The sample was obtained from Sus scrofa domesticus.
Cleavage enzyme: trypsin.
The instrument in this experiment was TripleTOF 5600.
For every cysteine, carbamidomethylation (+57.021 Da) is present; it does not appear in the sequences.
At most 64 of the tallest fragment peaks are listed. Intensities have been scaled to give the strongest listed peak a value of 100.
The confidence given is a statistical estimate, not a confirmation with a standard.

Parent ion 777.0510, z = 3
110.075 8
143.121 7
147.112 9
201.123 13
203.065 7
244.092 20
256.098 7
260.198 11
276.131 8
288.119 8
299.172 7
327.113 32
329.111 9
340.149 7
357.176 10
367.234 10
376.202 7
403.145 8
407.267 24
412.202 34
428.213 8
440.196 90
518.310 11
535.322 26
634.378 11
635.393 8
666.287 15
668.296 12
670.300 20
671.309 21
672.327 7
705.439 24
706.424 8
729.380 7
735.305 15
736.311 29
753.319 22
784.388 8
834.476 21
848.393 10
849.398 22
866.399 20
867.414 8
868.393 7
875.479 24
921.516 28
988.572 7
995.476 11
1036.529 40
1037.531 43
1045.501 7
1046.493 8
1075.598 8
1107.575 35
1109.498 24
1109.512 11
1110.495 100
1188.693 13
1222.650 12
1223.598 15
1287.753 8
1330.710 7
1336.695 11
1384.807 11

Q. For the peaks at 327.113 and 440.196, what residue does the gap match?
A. With a residue mass of 113.084, leucine or isoleucine (L/I) matches the gap of 113.083.

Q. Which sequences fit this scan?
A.
1. [Acetyl]-M[Oxidation]HIPESLQDLADSEAVQFLK: 99%

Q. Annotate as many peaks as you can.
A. 147.112 (y1 +K) | 260.198 (y2 +L) | 407.267 (y3 +F) | 535.322 (y4 +Q) | 705.439 (y6 +AV) | 834.476 (y7 +E) | 921.516 (y8 +S) | 1036.529 (y9 +D) | 1107.575 (y10 +A) | 327.113 (b2 +[Acetyl]-M[Oxidation]H) | 440.196 (b3 +I) | 666.287 (b5 +PE) | 753.319 (b6 +S) | 866.399 (b7 +L) | 1109.498 (b9 +QD) | 848.393 (b15++) | 376.202 (b3-CH4SO) | 735.305 (b6-H2O) | 1045.501 (b9-CH4SO) | 412.202 (a3) | 201.123 (internal SL) | 203.065 (internal DS) | 244.092 (internal QD) | 288.119 (internal SEA) | 299.172 (internal AVQ) | 357.176 (internal LQD) | 403.145 (internal ADSE) | 428.213 (internal QDLA) | 1037.531 (y9 isotope)